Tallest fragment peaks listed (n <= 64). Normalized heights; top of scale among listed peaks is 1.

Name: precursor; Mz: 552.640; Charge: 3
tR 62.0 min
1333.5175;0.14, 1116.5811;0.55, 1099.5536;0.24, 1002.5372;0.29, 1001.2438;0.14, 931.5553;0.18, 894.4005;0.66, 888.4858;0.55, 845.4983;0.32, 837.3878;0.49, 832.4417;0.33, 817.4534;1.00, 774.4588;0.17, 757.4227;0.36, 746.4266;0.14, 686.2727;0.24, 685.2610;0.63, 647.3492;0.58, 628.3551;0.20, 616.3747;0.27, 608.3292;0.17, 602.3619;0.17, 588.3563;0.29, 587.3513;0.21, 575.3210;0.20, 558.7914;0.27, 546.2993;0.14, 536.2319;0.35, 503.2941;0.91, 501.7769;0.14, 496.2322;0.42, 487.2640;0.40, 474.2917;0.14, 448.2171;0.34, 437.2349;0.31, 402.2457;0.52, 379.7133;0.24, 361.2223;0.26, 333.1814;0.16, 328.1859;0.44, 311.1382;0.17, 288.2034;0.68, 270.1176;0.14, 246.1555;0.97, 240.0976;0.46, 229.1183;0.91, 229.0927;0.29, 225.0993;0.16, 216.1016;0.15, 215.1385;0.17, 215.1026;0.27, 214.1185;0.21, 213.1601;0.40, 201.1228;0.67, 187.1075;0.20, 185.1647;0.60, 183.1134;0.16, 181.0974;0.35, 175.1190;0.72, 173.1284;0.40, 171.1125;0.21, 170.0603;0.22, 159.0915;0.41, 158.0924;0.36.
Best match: IDVLVNNAGITK[Carbamidomethyl]DAR
Confidence in the match: 0.85
Runners-up: n/a
Mods: carbamidomethylation on K12
Elemental formula: C70H122N22O24
Calculated monoisotopic mass: 1654.9002 Da
Cleavages seen: 12 of 14
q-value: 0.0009
Protein: 3-oxoacyl-(Acyl-carrier-protein) reductase (3-ketoacyl-acyl carrier protein reductase) (fabG, Q1LIU7)
Position in protein: 83-97
Protein's organism: Cupriavidus metallidurans
Order taken from the database: I1-D2, G9-I10
Fragment annotation: 158.0924 [y1-NH3], 175.1190 [y1], 181.0974 [y3²⁺], 201.1228 [a2], 229.1183 [b2], 246.1555 [y2], 328.1859 [b3], 501.7769 [y9²⁺], 546.2993 [y4], 558.7914 [y10²⁺], 608.3292 [y11²⁺], 647.3492 [y5], 817.4534 [y7], 888.4858 [y8], 1002.5372 [y9], 1099.5536 [y10-NH3], 1116.5811 [y10]

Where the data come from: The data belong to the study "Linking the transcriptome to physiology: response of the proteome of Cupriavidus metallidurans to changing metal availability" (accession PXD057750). Sample origin: Cupriavidus metallidurans CH34. Sample details: medium: Tris-buffered mineral salt medium with sodium gluconate. The protein sample was treated with trypsin for digestion. The measurements used Orbitrap Exploris 480 as the mass spectrometer and HCD for fragmentation.